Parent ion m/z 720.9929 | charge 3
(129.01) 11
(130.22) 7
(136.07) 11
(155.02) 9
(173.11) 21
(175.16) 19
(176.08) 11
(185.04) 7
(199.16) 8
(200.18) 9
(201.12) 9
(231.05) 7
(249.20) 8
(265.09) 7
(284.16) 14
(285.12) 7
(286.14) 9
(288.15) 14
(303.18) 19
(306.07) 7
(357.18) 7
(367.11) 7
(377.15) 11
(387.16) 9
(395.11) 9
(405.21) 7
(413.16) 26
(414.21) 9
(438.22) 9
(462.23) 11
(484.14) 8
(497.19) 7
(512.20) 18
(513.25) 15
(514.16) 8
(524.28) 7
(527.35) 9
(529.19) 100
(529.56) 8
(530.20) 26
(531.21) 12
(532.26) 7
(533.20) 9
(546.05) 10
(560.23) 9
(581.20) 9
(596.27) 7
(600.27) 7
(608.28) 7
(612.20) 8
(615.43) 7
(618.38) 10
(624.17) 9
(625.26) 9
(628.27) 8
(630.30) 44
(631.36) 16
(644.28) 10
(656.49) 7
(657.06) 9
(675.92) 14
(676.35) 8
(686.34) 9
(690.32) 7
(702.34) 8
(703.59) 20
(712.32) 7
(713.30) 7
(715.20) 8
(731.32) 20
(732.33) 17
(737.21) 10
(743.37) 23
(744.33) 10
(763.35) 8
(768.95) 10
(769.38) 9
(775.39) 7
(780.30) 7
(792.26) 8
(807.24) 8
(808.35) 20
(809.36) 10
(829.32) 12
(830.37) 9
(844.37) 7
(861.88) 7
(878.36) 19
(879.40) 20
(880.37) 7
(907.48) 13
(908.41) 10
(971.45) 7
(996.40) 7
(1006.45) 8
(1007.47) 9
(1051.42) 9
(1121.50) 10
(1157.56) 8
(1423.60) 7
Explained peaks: y_1 = 175.16; y_2 = 303.18; y_4 = 529.19; y_4(2+) = 265.09; y_5 = 644.28; y_6 = 731.32; y_7 = 878.36; y_9 = 1006.45; y_14(2+) = 829.32; y_18(2+) = 1007.47; b_2 = 249.20; b_3 = 306.07; b_4 = 405.21; y_2-NH3 = 286.14; b_2-H2O = 231.05; b_3-H2O = 288.15; b_4-H2O = 387.16; b_7-H2O = 763.35; y_4-NH3 or b_9-H2O(2+) = 512.20; imm. Y = 136.07
Candidate: FTGVVYNEMNGAFSDPEQR, probability 0.99
Molecular formula: C94H137N25O32S
Calculated mass: 2159.9582 Da
Explained intensity: 27%
Cleavages seen: 12 of 18
Source protein: Peptidase M16C associated (Tery_1179, Q116N7)
Taxon: Trichodesmium erythraeum
Observed mass: 2159.957 Da

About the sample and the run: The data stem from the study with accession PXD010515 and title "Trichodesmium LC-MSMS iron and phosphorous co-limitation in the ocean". This sample is of Trichodesmium erythraeum IMS101 origin. Experimental condition: strain: IMS101. Proteins were digested with trypsin. The instrument in this experiment was Orbitrap Fusion. MS2 resolution: low (0.5 m/z tolerance).